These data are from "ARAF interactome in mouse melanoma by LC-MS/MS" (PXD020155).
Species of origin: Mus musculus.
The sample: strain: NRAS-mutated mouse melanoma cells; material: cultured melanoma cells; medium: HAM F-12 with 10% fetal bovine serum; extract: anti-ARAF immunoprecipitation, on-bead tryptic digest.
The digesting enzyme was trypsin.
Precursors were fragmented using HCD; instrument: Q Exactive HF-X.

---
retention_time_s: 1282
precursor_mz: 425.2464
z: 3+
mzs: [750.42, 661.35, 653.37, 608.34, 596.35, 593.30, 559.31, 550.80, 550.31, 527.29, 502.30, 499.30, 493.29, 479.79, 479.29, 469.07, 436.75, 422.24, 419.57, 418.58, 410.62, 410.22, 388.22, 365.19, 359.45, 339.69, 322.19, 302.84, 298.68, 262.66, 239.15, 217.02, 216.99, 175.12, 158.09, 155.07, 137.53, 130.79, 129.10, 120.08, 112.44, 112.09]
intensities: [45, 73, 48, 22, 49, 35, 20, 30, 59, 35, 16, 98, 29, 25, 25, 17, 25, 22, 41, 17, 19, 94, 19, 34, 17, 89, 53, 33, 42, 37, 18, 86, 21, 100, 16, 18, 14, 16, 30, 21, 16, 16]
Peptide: RRGGPPGPPINR (0.99)
Molecular formula: C54H92N22O14 | Theoretical neutral mass: 1272.7163 Da | Matched intensity: 60% | Backbone bonds with an ion: 8 of 11 | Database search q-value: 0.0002 | Species: Mus musculus
Peaks accounted for: {"112.09": "imm(R-NH3)", "158.09": "y1-NH3+", "175.12": "y1+", "262.66": "b5++", "298.68": "y5++", "339.69": "b7++", "388.22": "b8++", "410.22": "b4-NH3+", "419.57": "prec-NH3+++", "436.75": "b9++", "493.29": "b10++", "499.30": "y4+", "550.31": "b11++", "550.80": "y11-NH3++", "559.31": "y11++", "596.35": "y5+", "653.37": "y6+", "661.35": "b7-NH3+", "750.42": "y7+"}